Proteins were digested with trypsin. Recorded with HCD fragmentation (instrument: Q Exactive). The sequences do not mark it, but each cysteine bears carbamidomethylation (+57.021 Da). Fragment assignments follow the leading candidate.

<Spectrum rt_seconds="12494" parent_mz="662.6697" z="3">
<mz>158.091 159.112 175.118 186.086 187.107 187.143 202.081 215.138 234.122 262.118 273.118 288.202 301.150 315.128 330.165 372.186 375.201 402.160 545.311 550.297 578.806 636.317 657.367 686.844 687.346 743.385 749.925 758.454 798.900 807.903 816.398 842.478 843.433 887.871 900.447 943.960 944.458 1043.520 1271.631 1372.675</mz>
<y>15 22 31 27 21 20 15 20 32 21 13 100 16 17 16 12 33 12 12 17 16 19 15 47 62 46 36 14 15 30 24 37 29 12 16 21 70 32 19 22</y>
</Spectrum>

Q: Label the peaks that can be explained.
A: 158.09 (y1-NH3); 159.11 (a2); 175.12 (y1); 186.09 (internal-NA); 187.11 (b2); 187.14 (internal-LT-CO); 202.08 (internal-SN); 215.14 (internal-LT); 273.12 (internal-SNA); 288.20 (y2); 301.15 (b3); 315.13 (internal-NAE); 330.17 (internal-LTD); 372.19 (b4); 402.16 (internal-SNAE); 550.30 (y4); 578.81 (y9++); 636.32 (y10++); 686.84 (y11++); 687.35 (y5); 743.39 (y12++); 798.90 (y13-H2O++); 807.90 (y13++); 816.40 (y6); 843.43 (y14++); 900.45 (y15++); 943.96 (y16++); 944.46 (y7); 1043.52 (y8); 1271.63 (y10); 1372.68 (y11)

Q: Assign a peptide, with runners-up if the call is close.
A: VSNAELTDLVQEHFDLR (prob. 0.99)